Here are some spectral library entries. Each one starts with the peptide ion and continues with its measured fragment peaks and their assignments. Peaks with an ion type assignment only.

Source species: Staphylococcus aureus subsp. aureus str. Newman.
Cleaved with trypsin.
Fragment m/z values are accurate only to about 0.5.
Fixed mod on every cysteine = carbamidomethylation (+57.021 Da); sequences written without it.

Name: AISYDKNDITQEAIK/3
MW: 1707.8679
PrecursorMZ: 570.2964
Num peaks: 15
454.26 4 b8(2+)
501.89 3 b9-18(2+)
510.79 4 b9(2+)
552.49 5 b10-18(2+)
588.35 3 y5
689.45 21 y6
690.49 1 y6+i
719.48 6 y12(2+)
725.24 3 b13(2+)
754.01 7 y13-18(2+)
762.94 100 y13(2+)
782.11 4 b14(2+)
802.60 1 y7
907.53 6 b8
1020.56 1 b9
Confidence: 0.99

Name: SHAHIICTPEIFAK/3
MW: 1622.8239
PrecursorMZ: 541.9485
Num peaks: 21
225.15 4 b2
330.32 37 b6(2+)
352.76 39 y6(2+)
401.34 14 b7-18(2+)
433.23 19 b4
451.94 13 b8-18(2+)
460.86 41 b8(2+)
546.32 18 b5
630.55 16 b11(2+)
659.48 23 b6
700.64 28 y12(2+)
704.42 100 y6
705.49 31 y6+i
805.46 35 y7
806.45 10 y7+i
902.55 8 b8-18
920.48 10 b8
921.56 4 b8+i
965.63 39 y8
966.63 11 y8+i
1078.64 5 y9
Confidence: 0.99

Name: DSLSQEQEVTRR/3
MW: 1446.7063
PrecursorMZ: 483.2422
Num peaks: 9
203.10 4 b2
298.10 9 b3-18
378.31 3 y9(3+)
385.25 3 b4-18
415.88 11 y10(3+)
459.30 10 y7(2+) or b8(2+)
523.32 13 y8(2+)
566.86 100 y9(2+)
623.38 60 y10(2+)
Confidence: 0.99

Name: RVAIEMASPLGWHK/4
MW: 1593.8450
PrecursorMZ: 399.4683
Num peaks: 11
130.14 4 y1-17
285.15 13 b5(2+)
327.21 27 b3
342.88 19 y9(3+)
385.93 14 y10(3+) or b7(2+)
440.34 34 b4
448.41 33 y8(2+)
513.89 100 y9(2+)
569.43 39 b5
570.62 2 b5+i
578.48 31 y10(2+)
Confidence: 0.98

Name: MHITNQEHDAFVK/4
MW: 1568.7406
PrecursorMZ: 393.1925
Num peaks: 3
375.27 100 y3-18
423.29 42 y7(2+)
544.42 37 y9(2+)
Confidence: 0.99